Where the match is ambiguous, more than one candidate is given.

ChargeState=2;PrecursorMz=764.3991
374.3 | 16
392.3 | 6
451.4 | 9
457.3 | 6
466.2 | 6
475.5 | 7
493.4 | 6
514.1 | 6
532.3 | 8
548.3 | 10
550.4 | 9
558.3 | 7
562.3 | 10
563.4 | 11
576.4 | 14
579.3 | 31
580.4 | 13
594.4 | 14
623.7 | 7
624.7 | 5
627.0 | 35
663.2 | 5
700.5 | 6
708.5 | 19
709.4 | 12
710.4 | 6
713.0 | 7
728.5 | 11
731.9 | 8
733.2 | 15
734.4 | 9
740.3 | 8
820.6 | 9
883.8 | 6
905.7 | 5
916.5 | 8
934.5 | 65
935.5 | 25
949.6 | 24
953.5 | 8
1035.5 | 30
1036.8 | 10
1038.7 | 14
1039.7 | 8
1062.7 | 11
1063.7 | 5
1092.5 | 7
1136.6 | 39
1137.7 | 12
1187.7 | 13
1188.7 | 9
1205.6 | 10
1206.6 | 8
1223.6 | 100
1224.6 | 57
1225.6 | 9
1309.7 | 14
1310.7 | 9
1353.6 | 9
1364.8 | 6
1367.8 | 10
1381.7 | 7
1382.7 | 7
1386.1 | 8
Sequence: (+304.21)-STTPEELYQR, 0.99
Formula: C59[13C]7H106N17[15N]O23
Error: -3.1 ppm
Explained intensity: 40%
Bonds covered: 7 of 9
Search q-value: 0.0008
Protein: NBAS subunit of NRZ tethering complex (Nbas, F1M0U5)
Measured neutral mass: 1526.784 Da
Annotated peaks:
m/z 466.2: y3 +YQR
m/z 579.3: y4 +L
m/z 708.5: y5 +E
m/z 934.5: y7 +PE
m/z 1035.5: y8 +T
m/z 1136.6: y9 +T
m/z 392.3: b1 +(+304.21)-S
m/z 493.4: b2 +T
m/z 594.4: b3 +T
m/z 820.6: b5 +PE
m/z 949.6: b6 +E
m/z 1062.7: b7 +L
m/z 1353.6: b9 +YQ
m/z 562.3: y4-NH3
m/z 916.5: y7-H2O
m/z 475.5: b2-H2O
m/z 576.4: b3-H2O
m/z 580.4: y4+i
m/z 935.5: y7+i
m/z 1063.7: b7+i
m/z 1137.7: y9+i

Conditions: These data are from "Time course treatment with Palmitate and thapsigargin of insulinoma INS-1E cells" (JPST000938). Sample origin: Rattus rattus. Sample details: material: INS-1E insulinoma cells; strain: INS-1E. Enzyme: trypsin. Fragmentation was carried out by CID, with LTQ Orbitrap Velos as the instrument. Fragments were measured at unit resolution, so match them within 0.5 m/z.